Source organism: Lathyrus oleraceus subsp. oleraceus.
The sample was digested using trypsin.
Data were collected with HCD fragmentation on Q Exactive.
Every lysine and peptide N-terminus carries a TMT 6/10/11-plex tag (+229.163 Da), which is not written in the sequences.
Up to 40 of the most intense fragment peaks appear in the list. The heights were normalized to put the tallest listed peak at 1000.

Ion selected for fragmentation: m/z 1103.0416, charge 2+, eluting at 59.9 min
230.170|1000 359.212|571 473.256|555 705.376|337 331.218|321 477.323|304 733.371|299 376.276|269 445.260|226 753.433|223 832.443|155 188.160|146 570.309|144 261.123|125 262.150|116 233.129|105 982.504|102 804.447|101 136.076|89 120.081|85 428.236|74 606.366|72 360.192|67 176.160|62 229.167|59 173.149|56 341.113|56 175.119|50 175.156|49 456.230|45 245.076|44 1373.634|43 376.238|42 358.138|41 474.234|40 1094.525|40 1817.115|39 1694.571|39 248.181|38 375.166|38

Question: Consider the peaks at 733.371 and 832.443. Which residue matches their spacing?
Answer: The gap comes to 99.072. The residue that fits is valine (V), residue mass 99.068.

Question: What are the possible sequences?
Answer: ENPYVFEDNDFETK 99%

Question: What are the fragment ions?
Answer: 120.08 is imm. F | 136.08 is imm. Y | 230.17 is cleaved tag | 233.13 is int PY-28 | 245.08 is int ED | 261.12 is int PY | 331.22 is a(1) | 359.21 is b(1) | 360.19 is int PYV | 375.17 is int NPY | 376.28 is y(1) | 445.26 is a(2) | 456.23 is b(2)-17 | 473.26 is b(2) | 474.23 is int NPYV | 477.32 is y(2) | 570.31 is b(3) | 606.37 is y(3) | 705.38 is a(4) | 733.37 is b(4) | 753.43 is y(4) | 804.45 is a(5) | 832.44 is b(5) | 982.50 is y(6) | 1094.53 is parent-17^2+ | 1373.63 is y(9)